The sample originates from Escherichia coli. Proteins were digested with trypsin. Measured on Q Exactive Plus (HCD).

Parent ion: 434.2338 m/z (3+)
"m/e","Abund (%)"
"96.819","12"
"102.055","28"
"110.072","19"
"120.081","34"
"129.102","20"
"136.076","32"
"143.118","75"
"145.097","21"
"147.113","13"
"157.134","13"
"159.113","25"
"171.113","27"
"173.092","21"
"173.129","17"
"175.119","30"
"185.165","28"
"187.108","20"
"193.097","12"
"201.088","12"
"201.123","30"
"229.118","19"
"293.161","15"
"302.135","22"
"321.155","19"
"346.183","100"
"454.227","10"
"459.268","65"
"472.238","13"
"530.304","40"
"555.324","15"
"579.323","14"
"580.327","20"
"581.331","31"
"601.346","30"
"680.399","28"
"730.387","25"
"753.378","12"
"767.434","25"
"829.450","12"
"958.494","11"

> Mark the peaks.
175.119 (y1) | 346.183 (y3) | 459.268 (y4) | 530.304 (y5) | 601.346 (y6) | 730.387 (y7) | 829.450 (y8) | 958.494 (y9) | 171.113 (b2) | 472.238 (b5) | 454.227 (b5-H2O) | 753.378 (b8-H2O) | 143.118 (a2) | 145.097 (TA-CO internal) | 173.092 (TA internal) | 173.129 (VT-CO internal) | 201.088 (AE internal) | 201.123 (VT internal) | 229.118 (EV internal) | 302.135 (TAE internal) | 102.055 (immonium E)

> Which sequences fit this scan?
AVTAEVEAALGNR
Probability: 0.99
Alternative assignments: none

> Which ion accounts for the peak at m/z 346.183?
The identity of the m/z 346.183 peak is y3: the last 3 residues (GNR), charge 1+.

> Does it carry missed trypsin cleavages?
No missed cleavages.